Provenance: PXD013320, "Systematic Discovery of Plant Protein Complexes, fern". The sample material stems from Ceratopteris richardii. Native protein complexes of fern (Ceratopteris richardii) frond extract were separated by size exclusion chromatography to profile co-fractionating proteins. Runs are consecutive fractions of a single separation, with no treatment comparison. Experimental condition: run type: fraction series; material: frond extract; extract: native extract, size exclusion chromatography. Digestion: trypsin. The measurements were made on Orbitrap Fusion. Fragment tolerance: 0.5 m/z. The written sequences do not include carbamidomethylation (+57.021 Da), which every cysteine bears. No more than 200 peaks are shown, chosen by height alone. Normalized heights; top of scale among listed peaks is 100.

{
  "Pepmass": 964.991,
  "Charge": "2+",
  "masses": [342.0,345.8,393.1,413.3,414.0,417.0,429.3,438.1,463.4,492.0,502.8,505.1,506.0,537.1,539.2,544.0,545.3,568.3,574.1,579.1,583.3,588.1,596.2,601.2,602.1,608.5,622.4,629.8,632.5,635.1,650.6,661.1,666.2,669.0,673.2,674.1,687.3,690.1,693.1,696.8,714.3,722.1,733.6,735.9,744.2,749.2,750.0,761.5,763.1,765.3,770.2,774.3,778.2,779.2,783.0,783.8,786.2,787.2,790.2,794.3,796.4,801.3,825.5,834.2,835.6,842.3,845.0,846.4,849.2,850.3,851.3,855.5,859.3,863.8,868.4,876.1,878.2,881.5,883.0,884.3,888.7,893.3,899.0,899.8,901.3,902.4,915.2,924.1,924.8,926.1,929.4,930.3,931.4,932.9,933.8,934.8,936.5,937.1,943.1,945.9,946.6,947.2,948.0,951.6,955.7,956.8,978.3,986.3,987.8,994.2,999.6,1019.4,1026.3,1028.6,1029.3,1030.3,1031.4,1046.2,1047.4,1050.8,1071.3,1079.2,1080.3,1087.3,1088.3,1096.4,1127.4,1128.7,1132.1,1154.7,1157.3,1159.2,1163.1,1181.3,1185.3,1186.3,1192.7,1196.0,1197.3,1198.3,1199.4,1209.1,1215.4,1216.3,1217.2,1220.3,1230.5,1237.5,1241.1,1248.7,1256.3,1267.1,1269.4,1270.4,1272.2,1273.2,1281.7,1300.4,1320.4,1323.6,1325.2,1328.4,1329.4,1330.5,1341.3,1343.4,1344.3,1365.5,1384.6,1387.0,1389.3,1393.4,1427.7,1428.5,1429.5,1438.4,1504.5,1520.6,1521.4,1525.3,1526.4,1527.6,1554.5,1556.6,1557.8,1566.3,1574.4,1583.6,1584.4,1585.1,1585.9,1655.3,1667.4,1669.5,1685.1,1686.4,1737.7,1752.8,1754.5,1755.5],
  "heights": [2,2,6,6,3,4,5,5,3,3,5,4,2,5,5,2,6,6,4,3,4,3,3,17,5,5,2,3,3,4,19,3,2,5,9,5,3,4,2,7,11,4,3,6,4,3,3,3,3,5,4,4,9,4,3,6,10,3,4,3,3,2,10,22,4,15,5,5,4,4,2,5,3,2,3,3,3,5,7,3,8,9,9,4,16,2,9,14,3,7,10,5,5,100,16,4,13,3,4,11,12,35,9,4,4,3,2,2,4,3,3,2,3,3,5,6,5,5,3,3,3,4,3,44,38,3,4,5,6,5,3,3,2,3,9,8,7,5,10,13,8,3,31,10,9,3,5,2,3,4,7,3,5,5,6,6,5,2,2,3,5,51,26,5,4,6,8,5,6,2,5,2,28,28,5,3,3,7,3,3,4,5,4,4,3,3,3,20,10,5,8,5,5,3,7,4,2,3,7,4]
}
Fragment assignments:
673.2 → y6
786.2 → y7 +I
901.3 → y8 +D
1030.3 → y9 +E
1087.3 → y10 +G
1215.4 → y11 +Q
1328.4 → y12 +L
1427.7 → y13 +V
1583.6 → y15 +GV
601.2 → b6
714.3 → b7 +L
842.3 → b8 +Q
1384.6 → b13
1197.3 → y11-H2O
1737.7 → b17-NH3
602.1 → b6 isotope
674.1 → y6 isotope
787.2 → y7 isotope
902.4 → y8 isotope
1031.4 → y9 isotope
1088.3 → y10 isotope
1216.3 → y11 isotope
1329.4 → y12 isotope
1428.5 → y13 isotope
Sequence: M(+15.99)PTGVVLQGEDIQEAAVR
Estimated probability: 99%
Next best: n/a
Modified residues: oxidation on M1 | Intensity explained: 29% | Order not fixed by the main ion series: M1-T3, G4-V5, E14-R18